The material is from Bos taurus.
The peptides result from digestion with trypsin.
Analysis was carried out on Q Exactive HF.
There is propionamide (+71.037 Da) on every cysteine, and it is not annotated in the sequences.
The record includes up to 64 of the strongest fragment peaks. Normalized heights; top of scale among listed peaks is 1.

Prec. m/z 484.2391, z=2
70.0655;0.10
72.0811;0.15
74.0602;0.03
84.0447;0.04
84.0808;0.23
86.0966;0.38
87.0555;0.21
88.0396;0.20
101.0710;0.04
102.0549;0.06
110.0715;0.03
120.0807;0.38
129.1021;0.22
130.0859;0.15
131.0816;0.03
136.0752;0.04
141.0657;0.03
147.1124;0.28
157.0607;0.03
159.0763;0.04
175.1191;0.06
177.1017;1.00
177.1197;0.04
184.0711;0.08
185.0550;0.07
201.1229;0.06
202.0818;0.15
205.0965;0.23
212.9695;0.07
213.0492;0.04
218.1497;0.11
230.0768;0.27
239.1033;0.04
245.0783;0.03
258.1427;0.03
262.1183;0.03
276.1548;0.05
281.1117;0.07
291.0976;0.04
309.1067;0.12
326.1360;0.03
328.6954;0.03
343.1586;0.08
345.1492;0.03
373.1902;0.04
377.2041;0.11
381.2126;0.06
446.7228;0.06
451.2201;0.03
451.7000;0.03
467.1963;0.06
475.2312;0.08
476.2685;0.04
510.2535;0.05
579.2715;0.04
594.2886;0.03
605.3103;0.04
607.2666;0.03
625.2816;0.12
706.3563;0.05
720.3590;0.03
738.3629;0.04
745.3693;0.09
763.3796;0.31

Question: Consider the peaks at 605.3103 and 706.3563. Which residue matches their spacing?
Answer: Measured gap 101.0460 versus residue mass 101.0477: a match to threonine (T).

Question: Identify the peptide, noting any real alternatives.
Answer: GFGTEVTEK - 99%

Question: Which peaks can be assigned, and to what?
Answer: imm(V) 72.0811, imm(T) 74.0602, imm(E-H2O) 84.0447, imm(K-NH3) 84.0808, imm(E) 102.0549, imm(F) 120.0807, y1-H2O+ 129.1021, y1-NH3+ 130.0859, int. GT-CO 131.0816, int. GT-H2O 141.0657, y1+ 147.1124, int. GT 159.0763, a2+ 177.1017, int. VT 201.1229, b2+ 205.0965, y2-H2O+ 258.1427, b3+ 262.1183, y2+ 276.1548, b4-H2O+ 345.1492, y7-H2O++ 373.1902, y3+ 377.2041, y8-H2O++ 446.7228, prec-H2O++ 475.2312, y4+ 476.2685, y5+ 605.3103, y6+ 706.3563, y7-H2O+ 745.3693, y7+ 763.3796

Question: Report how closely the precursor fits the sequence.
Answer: Expected m/z 484.2402; deviation -2.2 ppm.

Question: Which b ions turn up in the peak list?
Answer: b2 and b3.

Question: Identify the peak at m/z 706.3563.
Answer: m/z 706.3563 is due to y6+, that is, the last 6 residues (TEVTEK), charge 1+.

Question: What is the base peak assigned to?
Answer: That's a2+ at m/z 177.1017, in other words the first 2 residues (GF), charge 1+, minus CO.